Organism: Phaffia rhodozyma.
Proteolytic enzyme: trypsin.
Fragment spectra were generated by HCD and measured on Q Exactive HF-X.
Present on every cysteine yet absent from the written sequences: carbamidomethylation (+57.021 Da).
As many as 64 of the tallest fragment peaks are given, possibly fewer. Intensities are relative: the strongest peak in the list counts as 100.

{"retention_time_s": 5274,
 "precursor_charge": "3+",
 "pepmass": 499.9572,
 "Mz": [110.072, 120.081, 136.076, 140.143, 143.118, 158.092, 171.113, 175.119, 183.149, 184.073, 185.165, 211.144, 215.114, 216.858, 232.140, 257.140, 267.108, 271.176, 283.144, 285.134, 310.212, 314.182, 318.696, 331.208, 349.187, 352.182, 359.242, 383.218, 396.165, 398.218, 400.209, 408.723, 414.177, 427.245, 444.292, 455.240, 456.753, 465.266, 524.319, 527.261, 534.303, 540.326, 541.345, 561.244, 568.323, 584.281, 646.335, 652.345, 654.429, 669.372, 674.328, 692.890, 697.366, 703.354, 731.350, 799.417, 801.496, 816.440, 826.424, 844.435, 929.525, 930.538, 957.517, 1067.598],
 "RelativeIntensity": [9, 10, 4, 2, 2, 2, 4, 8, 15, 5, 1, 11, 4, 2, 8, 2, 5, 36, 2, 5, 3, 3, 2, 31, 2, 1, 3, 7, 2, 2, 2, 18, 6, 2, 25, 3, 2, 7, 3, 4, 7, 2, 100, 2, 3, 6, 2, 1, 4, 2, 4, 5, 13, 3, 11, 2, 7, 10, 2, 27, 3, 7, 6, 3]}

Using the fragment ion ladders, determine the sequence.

Neutral precursor mass: 1496.850 Da, from m/z 499.9572 at charge 3+.

Starting from water plus a proton (19.018), the y series reads from the C-terminus:
y1 175.119: +156.101 = R
y2 232.140: +57.021 = G
y3 331.208: +99.068 = V
y4 444.292: +113.084 = L/I
y5 541.345: +97.053 = P
y6 654.429: +113.084 = L/I
y7 801.496: +147.067 = F
y8 930.538: +129.042 = E
y9 1067.598: +137.060 = H
Last y -> MH+ (whole peptide): 430.26 = a gap, left open

From the N-terminus, the b series, with one proton (1.007) as its origin:
b2 171.113: +170.106 = possibly A + V, or G + L/I (order not shown)
b? 568.323: +397.210 = a gap, left open
b? 697.366: +129.043 = E
b? 844.435: +147.069 = F
b? 957.517: +113.082 = L/I

b 171.113 plus y 1067.598 differs from the neutral mass plus two protons by 260.15 = possibly F + L/I (order not shown)

So far the sequence reads {170.106}{260.15}HEFLPLVGR, with masses in place of the unread parts. I and L are not distinguished.

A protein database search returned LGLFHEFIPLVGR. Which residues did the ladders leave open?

170.106 = LG (calculated 170.106)
260.15 = LF (calculated 260.152)
Whole peptide: calculated 1496.850 Da, measured 1496.850.

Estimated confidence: near certain, 99%
What each peak is:
110.07 Imm-H
120.08 Imm-F
143.12 a2
158.09 y1-NH3
171.11 b2
175.12 y1
183.15 internal IP-CO
211.14 internal IP
215.11 y2-NH3
232.14 y2
257.14 internal FH-CO
267.11 internal HE
271.18 y5++
285.13 internal FH
310.21 internal PLV
314.18 y3-NH3
331.21 y3
349.19 b6++
396.17 internal FHE-H2O
398.22 internal LFH
414.18 internal FHE
444.29 y4
455.24 internal GLFH
524.32 y5-NH3
527.26 internal LFHE
534.30 y9++
540.33 a5
541.35 y5
561.24 internal FHEF
568.32 b5
654.43 y6
669.37 a6
692.89 y12++
697.37 b6
801.50 y7
816.44 a7
826.42 b7-H2O
844.44 b7
929.53 a8
930.54 y8
957.52 b8
1067.60 y9